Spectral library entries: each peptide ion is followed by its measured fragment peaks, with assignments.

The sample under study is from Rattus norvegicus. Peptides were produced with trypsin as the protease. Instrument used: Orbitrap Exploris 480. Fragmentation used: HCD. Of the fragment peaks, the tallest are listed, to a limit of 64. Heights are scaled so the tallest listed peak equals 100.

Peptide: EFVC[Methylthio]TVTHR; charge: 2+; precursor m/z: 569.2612
m/z 110.071 (I=2) immonium H
m/z 120.081 (I=14) immonium F
m/z 122.009 (I=4)
m/z 129.102 (I=5)
m/z 130.065 (I=2)
m/z 136.075 (I=6)
m/z 147.112 (I=3)
m/z 156.076 (I=2)
m/z 157.060 (I=2)
m/z 159.092 (I=3)
m/z 159.112 (I=11)
m/z 175.119 (I=15) y1+
m/z 187.108 (I=5)
m/z 218.149 (I=3)
m/z 219.148 (I=5) int(FV-CO)
m/z 221.077 (I=4) int(VC[Methylthio]-CO)
m/z 223.056 (I=2)
m/z 231.113 (I=14)
m/z 247.144 (I=2) int(FV)
m/z 249.071 (I=2) int(VC[Methylthio])
m/z 249.123 (I=61) a2+
m/z 256.129 (I=3)
m/z 259.107 (I=12) b2-H2O+
m/z 270.122 (I=2)
m/z 274.140 (I=2)
m/z 277.118 (I=43) b2+
m/z 295.147 (I=2)
m/z 298.117 (I=2)
m/z 298.167 (I=2) y5-H2O++
m/z 307.173 (I=2) y5++
m/z 312.177 (I=9) y2+
m/z 330.180 (I=4)
m/z 332.678 (I=2)
m/z 358.176 (I=11) b3-H2O+
m/z 376.185 (I=5) b3+
m/z 381.673 (I=11) y6++
m/z 396.200 (I=2) y3-NH3+
m/z 398.216 (I=9)
m/z 413.225 (I=22) y3+
m/z 431.208 (I=8) y7++
m/z 458.732 (I=2)
m/z 504.740 (I=3) y8++
m/z 512.293 (I=18) y4+
m/z 560.259 (I=13) parent-H2O++
m/z 590.211 (I=3)
m/z 603.308 (I=3)
m/z 608.222 (I=2) b5-H2O+
m/z 613.341 (I=37) y5+
m/z 664.354 (I=3)
m/z 744.329 (I=3) y6-H2O+
m/z 745.300 (I=4)
m/z 757.376 (I=2)
m/z 762.337 (I=100) y6+
m/z 795.423 (I=18)
m/z 821.383 (I=3)
m/z 843.413 (I=3)
m/z 844.385 (I=2) y7-NH3+
m/z 861.406 (I=47) y7+
m/z 874.451 (I=2)
m/z 892.430 (I=2)
m/z 893.445 (I=4)
m/z 894.431 (I=2)
m/z 953.492 (I=14)
m/z 1008.471 (I=3) y8+
P(correct): 0.99